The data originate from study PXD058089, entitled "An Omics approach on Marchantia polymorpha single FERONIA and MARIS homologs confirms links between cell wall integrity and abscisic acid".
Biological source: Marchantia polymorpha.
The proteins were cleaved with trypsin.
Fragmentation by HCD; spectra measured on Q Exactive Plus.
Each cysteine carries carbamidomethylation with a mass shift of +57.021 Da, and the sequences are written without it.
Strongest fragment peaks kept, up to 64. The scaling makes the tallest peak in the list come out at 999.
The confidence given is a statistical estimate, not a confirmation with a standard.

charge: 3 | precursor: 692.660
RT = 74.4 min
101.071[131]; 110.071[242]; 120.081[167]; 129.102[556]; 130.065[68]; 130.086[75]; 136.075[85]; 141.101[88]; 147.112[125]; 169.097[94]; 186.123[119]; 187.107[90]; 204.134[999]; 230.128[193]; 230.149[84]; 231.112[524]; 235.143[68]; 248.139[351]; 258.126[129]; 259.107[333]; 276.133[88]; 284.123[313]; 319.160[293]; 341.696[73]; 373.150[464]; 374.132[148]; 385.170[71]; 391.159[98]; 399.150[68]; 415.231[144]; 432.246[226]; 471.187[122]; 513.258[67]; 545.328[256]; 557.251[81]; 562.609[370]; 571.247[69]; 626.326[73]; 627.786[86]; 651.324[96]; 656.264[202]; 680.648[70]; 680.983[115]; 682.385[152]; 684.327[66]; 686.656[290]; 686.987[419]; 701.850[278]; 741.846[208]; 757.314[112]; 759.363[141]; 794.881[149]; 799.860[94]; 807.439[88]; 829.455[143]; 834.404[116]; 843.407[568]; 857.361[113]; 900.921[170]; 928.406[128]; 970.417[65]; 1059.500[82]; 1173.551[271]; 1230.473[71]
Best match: QFDPADTKNDDFHLLDGK (99%)
Molecular formula: C91H134N24O32 | Monoisotopic mass: 2074.9596 Da | Explained intensity: 81% | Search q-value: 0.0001 | Order not shown by the fragments: Q1-F2
What each peak is:
a1 101.071
immonium H 110.071
immonium F 120.081
y1-H2O 129.102
y1-NH3 130.086
int(PA-CO) 141.101
y1 147.112
int(PA) 169.097
y2-H2O 186.123
y2-NH3 187.107
y2 204.134
int(TK) 230.149
a2 248.139
b2-H2O 258.126
b2-NH3 259.107
b2 276.133
int(DPA) 284.123
y3 319.160
y6++ 341.696
b3-H2O 373.150
b3-NH3 374.132
int(PADT) 385.170
b3 391.159
int(DPAD) 399.150
y7++ 415.231
y4 432.246
b4-NH3 471.187
y5 545.328
y15+++ 562.609
y11++ 651.324
b6-H2O 656.264
y6 682.385
prec-H2O+++ 686.656
prec-NH3+++ 686.987
y12++ 701.850
b7-H2O 757.314
y13++ 759.363
y14++ 794.881
y7 829.455
y15-H2O++ 834.404
y15++ 843.407
y16++ 900.921
b16-NH3++ 928.406
y9 1059.500
y10 1173.551